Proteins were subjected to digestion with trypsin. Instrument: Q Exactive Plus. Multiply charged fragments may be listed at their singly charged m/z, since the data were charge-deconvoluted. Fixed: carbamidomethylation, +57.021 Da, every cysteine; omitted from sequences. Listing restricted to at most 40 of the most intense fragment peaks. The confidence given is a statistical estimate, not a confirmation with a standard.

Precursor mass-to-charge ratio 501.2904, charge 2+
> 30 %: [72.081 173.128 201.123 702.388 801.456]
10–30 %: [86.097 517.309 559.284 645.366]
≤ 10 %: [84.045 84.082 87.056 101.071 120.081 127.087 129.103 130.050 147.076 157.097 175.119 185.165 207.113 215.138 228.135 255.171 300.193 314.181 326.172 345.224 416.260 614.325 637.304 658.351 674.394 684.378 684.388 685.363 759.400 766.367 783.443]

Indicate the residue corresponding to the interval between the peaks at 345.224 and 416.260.
Measured gap 71.036 versus residue mass 71.037: a match to alanine (A).

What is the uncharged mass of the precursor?
Using (m/z − 1.00728) × 2, the mass is 1000.566 Da.

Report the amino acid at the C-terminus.
Arginine, symbol R.

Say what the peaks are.
175.12,y1+ +R
345.22,y3+ +GI
416.26,y4+ +A
517.31,y5+ +T
645.37,y6+ +Q
702.39,y7+ +G
801.46,y8+ +V
201.12,b2+ +SL
300.19,b3+ +V
314.18,y6-H2O++
684.38,y7-H2O+
685.36,y7-NH3+
783.44,y8-H2O+
173.13,a2+
129.10,int(VG-CO)
157.10,int(VG)
72.08,imm. V
84.05,imm. Q-NH3
86.10,imm. L/I
101.07,imm. Q

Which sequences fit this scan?
SLVGQTAGIR
How sure: secure
Could also be: -

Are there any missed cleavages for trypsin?
Zero missed sites.